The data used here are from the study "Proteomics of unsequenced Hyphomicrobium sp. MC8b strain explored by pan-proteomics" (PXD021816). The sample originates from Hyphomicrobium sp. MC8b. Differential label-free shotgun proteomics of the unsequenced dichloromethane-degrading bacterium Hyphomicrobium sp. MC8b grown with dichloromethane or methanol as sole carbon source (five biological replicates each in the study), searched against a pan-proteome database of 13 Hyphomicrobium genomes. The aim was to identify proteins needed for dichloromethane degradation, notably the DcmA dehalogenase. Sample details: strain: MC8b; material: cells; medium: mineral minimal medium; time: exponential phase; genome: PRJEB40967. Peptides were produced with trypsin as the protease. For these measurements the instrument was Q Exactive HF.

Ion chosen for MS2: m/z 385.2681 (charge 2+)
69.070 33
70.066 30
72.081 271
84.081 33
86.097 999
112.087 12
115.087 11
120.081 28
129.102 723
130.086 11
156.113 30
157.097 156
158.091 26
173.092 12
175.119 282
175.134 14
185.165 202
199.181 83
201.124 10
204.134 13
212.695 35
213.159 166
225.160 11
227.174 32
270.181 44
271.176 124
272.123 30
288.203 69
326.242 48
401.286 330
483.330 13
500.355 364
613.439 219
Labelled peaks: {"y1 +R": 175.119, "y2 +I": 288.203, "y3 +L": 401.286, "y4 +V": 500.355, "y5 +L": 613.439, "b2 +GV": 157.097, "b3 +L": 270.181, "y1-17": 158.091, "y2-17": 271.176, "y4-17": 483.330, "a2": 129.102, "internal-VL-28": 185.165, "internal-LI-28": 199.181, "internal-VL": 213.159, "internal-LI": 227.174, "internal-LVL": 326.242, "imm. V": 72.081, "imm. L/I": 86.097, "imm. R-17": 112.087}
Rank 1: GVLVLIR
Posterior probability: 95%
Calculated mass: 768.5222 Da
Error: -0.7 ppm
Bond coverage: 5 of 6
Residues the ladder does not order: G1-V2